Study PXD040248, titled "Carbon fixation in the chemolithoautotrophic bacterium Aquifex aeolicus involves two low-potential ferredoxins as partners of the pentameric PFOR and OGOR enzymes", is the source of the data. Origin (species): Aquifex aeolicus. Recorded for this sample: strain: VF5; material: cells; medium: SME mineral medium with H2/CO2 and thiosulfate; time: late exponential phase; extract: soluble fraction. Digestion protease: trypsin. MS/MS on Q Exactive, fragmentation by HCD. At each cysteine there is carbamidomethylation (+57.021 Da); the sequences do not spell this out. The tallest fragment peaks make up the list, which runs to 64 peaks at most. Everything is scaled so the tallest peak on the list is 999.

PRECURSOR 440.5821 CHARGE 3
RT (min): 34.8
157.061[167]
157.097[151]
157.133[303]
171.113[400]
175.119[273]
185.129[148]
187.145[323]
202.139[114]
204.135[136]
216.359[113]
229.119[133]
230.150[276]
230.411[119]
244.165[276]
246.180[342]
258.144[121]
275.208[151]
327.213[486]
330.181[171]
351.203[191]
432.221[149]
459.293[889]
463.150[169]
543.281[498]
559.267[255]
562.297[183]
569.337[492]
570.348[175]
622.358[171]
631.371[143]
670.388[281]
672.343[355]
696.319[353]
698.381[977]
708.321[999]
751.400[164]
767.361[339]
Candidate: RGLIEEYPSKK (very strong, 99%)
Modifications: none | Elemental formula: C59H98N16O18 | Calculated monoisotopic mass: 1318.7245 Da | Intensity explained: 35% | Bonds covered: 5 of 10 | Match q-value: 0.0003
Ion assignments: y4++ (230.150), y2 (275.208), b3 (327.213), y4 (459.293), b5 (569.337), y5 (622.358), a6 (670.388), b6 (698.381), y6 (751.400)